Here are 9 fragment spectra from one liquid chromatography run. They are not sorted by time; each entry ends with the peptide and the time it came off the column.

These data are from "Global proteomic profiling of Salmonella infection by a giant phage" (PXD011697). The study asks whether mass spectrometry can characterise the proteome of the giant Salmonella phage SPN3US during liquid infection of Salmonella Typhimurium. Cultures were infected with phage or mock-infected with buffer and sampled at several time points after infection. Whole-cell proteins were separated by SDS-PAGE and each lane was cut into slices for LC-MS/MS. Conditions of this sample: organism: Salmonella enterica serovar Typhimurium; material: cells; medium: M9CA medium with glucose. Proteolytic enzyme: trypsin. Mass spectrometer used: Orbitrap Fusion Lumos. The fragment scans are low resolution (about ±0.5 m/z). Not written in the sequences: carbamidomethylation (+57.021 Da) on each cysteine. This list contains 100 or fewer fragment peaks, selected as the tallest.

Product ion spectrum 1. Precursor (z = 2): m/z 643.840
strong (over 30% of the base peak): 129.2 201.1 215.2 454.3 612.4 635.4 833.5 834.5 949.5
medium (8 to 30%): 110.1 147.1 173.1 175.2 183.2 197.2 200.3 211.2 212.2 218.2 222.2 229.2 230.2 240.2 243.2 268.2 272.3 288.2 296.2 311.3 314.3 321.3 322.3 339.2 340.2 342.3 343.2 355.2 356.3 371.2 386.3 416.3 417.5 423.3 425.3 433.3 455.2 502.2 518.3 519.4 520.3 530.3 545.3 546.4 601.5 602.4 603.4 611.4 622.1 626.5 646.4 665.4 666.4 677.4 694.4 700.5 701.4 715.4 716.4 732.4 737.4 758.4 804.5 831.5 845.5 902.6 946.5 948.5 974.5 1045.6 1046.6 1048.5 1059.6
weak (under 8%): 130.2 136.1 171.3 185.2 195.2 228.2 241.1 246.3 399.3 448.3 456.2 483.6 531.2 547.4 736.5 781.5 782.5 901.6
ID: (pyro)-QKVDPAFTELR
Est. probability: 99%
Explained peaks:
175.2: y1
288.2: y2
518.3: y4
665.4: y5
736.5: y6
833.5: y7
948.5: y8
240.2: b2
339.2: b3
454.3: b4
399.3: y3-H2O
222.2: b2-H2O
321.3: b3-H2O
311.3: a3
417.5: y7^2 or y3
Elution time: 61.3 minutes

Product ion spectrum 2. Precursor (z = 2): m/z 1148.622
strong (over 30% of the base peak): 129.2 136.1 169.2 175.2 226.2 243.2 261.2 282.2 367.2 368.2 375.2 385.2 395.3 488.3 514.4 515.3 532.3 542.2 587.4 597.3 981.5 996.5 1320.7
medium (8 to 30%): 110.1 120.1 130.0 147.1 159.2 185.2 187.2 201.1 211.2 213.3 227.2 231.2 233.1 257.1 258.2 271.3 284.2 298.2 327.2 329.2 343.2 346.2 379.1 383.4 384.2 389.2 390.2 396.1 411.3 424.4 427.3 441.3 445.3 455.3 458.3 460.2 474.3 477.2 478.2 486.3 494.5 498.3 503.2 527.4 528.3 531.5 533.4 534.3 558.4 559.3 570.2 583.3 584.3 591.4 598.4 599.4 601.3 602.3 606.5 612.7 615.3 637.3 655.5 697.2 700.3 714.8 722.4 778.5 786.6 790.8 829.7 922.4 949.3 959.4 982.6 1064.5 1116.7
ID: M(ox)LNIVLFEPEIPPNTGNIIR
Est. probability: 98%
Explained peaks:
175.2: y1
981.5: y9
1320.7: y12
261.2: b2
375.2: b3
488.3: b4
587.4: b5
700.3: b6
384.2: y3-NH3
498.3: y4-NH3
243.2: b2-H2O
570.2: b5-NH3
959.4: b8-NH3
233.1: a2
460.2: a4
559.3: a5
982.6: y9+i
Elution time: 97.9 minutes

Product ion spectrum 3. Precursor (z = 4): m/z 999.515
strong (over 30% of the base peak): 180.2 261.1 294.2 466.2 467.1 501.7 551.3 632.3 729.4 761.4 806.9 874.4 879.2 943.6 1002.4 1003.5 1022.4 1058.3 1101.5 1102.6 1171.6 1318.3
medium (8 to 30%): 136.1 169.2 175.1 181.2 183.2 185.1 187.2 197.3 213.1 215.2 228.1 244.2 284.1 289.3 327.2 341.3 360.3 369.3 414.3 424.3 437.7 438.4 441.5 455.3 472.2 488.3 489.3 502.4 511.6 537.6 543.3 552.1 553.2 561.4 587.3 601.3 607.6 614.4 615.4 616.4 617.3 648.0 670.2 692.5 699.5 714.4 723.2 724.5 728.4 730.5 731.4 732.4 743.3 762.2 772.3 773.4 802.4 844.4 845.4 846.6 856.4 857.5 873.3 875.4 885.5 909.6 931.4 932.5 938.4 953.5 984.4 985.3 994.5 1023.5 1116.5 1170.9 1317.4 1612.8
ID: LM(ox)TQAAEIGAVIM(ox)PPVPAFYHLPQTLDDVINQTVNR
Est. probability: 99%
Explained peaks:
175.1: y1
489.3: y4
617.3: y5
731.4: y6
844.4: y7
943.6: y8
587.3: y10^2
1612.8: y14
806.9: y14^2
1170.9: y20^2
879.2: y23^3
1022.4: y27^3
261.1: b2
561.4: b5
632.3: b6
761.4: b7
874.4: b8
931.4: b9
466.2: b9^2
1002.4: b10
1101.5: b11
551.3: b11^2
543.3: b5-H2O
614.4: b6-H2O
743.3: b7-H2O
856.4: b8-H2O
1058.3: b20-H2O^2
136.1: immonium Y
732.4: y6+i
875.4: b8+i
932.5: b9+i
1003.5: b10+i
Elution time: 118.4 minutes

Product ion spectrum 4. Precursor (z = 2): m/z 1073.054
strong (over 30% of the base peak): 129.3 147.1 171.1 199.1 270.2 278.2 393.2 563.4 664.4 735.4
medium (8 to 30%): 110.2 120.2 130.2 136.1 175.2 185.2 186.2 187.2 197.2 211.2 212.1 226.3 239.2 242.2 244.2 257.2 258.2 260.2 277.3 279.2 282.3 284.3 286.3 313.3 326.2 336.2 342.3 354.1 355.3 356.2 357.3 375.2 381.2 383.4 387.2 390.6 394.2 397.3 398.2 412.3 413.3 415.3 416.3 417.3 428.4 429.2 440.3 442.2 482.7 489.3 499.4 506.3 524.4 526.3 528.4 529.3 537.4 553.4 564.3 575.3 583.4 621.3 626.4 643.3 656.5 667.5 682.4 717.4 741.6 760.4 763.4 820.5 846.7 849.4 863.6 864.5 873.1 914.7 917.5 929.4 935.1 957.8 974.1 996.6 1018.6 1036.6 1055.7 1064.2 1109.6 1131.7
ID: VVAIQDHTATLFNATGIDMK
Est. probability: 99%
Explained peaks:
147.1: y1
278.2: y2
393.2: y3
506.3: y4
563.4: y5
664.4: y6
735.4: y7
849.4: y8
996.6: y9
1109.6: y10
760.4: y14^2
199.1: b2
270.2: b3
383.4: b4
626.4: b6
763.4: b7
864.5: b8
1036.6: b10
129.3: y1-H2O
260.2: y2-H2O
375.2: y3-H2O
489.3: y4-NH3
717.4: y7-H2O
917.5: b9-H2O
1018.6: b10-H2O
171.1: a2
242.2: a3
355.3: a4
1064.2: precursor-H2O^2
110.2: immonium H
120.2: immonium F
394.2: y3+i
564.3: y5+i
Elution time: 72.8 minutes

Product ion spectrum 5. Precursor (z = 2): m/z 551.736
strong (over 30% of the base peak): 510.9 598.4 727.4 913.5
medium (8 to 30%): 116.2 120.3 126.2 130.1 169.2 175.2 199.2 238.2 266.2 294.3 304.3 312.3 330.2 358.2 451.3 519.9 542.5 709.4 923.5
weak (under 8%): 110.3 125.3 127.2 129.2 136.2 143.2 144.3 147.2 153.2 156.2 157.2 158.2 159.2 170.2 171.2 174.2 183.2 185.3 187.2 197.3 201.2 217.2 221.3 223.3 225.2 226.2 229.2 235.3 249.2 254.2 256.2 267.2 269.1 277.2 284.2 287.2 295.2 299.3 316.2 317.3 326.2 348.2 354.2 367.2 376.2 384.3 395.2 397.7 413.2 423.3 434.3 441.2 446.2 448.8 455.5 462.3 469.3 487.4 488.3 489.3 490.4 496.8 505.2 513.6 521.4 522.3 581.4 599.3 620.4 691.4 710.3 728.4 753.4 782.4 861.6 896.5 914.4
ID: (ac)-M(ox)WEFFER
Est. probability: 99%
Explained peaks:
175.2: y1
304.3: y2
451.3: y3
598.4: y4
727.4: y5
913.5: y6
376.2: b2
505.2: b3
287.2: y2-NH3
709.4: y5-H2O
896.5: y6-NH3
358.2: b2-H2O
348.2: a2
120.3: immonium F
159.2: immonium W
599.3: y4+i
728.4: y5+i
914.4: y6+i
Elution time: 81.6 minutes

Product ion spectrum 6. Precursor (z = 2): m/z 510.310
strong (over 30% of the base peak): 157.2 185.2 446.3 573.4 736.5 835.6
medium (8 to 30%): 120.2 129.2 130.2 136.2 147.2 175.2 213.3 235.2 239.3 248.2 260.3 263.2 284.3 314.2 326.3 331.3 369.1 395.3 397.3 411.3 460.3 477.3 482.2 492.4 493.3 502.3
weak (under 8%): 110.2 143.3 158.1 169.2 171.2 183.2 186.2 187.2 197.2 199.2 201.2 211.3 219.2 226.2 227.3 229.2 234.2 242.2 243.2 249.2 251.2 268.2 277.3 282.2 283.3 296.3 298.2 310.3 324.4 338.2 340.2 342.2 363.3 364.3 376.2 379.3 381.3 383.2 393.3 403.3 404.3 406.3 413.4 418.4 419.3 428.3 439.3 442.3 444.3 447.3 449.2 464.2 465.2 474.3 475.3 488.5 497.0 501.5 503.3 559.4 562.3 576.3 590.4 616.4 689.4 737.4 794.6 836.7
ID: ALVYLEALK
Est. probability: 99%
Explained peaks:
147.2: y1
260.3: y2
331.3: y3
460.3: y4
573.4: y5
736.5: y6
835.6: y7
185.2: b2
284.3: b3
689.4: b6
129.2: y1-H2O
242.2: y2-H2O
243.2: y2-NH3
314.2: y3-NH3
442.3: y4-H2O
157.2: a2
136.2: immonium Y
737.4: y6+i
836.7: y7+i
Elution time: 68.3 minutes

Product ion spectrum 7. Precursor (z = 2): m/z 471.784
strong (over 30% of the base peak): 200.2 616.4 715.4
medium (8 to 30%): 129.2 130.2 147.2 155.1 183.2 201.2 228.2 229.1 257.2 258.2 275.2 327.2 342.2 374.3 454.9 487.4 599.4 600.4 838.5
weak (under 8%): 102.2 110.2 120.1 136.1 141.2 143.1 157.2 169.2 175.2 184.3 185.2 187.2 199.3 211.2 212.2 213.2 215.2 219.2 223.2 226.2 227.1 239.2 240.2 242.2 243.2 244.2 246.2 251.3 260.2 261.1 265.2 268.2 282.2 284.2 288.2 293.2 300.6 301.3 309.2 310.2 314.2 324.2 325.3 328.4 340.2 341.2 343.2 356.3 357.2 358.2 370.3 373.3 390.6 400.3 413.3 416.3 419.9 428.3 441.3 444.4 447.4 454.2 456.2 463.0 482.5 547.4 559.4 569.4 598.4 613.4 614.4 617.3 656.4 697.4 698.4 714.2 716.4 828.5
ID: NLVELVQK
Est. probability: 99%
Explained peaks:
147.2: y1
275.2: y2
374.3: y3
487.4: y4
616.4: y5
715.4: y6
228.2: b2
327.2: b3
456.2: b4
569.4: b5
129.2: y1-H2O
257.2: y2-H2O
258.2: y2-NH3
356.3: y3-H2O
357.2: y3-NH3
598.4: y5-H2O
599.4: y5-NH3
211.2: b2-NH3
309.2: b3-H2O
310.2: b3-NH3
200.2: a2
617.3: y5+i
716.4: y6+i
Elution time: 52.6 minutes

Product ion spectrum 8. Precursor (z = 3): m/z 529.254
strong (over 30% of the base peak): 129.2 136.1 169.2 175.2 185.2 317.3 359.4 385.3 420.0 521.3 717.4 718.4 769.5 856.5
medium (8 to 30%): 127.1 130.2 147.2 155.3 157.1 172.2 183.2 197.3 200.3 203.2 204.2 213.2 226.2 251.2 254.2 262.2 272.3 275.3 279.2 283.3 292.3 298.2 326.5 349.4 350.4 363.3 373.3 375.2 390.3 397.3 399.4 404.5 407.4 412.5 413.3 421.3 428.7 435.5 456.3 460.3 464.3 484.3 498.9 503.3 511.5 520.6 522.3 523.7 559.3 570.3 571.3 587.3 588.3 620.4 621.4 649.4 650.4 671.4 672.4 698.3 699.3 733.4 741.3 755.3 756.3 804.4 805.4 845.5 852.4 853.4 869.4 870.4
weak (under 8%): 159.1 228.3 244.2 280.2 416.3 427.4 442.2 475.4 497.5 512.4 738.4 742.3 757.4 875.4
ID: KYDYQGNPVTGTDK
Est. probability: 99%
Explained peaks:
147.2: y1
262.2: y2
363.3: y3
521.3: y5
620.4: y6
717.4: y7
359.4: y7^2
416.3: y8^2
292.3: b2
570.3: b4
698.3: b5
755.3: b6
869.4: b7
129.2: y1-H2O
244.2: y2-H2O
503.3: y5-H2O
738.4: b6-NH3
136.1: immonium Y
522.3: y5+i
621.4: y6+i
Elution time: 42.1 minutes

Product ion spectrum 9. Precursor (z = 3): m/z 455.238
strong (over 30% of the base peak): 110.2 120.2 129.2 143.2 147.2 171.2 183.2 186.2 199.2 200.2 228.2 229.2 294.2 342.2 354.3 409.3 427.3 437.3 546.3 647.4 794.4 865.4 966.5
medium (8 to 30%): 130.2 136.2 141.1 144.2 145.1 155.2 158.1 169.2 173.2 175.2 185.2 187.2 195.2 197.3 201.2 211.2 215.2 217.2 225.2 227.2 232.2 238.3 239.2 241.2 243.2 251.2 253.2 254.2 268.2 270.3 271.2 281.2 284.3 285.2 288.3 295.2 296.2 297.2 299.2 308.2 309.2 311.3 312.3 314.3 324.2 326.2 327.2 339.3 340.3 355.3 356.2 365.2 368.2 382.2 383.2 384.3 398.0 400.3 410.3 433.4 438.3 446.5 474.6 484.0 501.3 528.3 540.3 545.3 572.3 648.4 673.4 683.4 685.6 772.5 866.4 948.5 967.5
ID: VANLTAFTHDFK
Est. probability: 99%
Explained peaks:
147.2: y1
294.2: y2
409.3: y3
546.3: y4
647.4: y5
794.4: y6
398.0: y6^2
865.4: y7
433.4: y7^2
966.5: y8
484.0: y8^2
540.3: y9^2
171.2: b2
285.2: b3
129.2: y1-H2O
528.3: y4-H2O
268.2: b3-NH3
143.2: a2
110.2: immonium H
120.2: immonium F
648.4: y5+i
866.4: y7+i
967.5: y8+i
Elution time: 59.5 minutes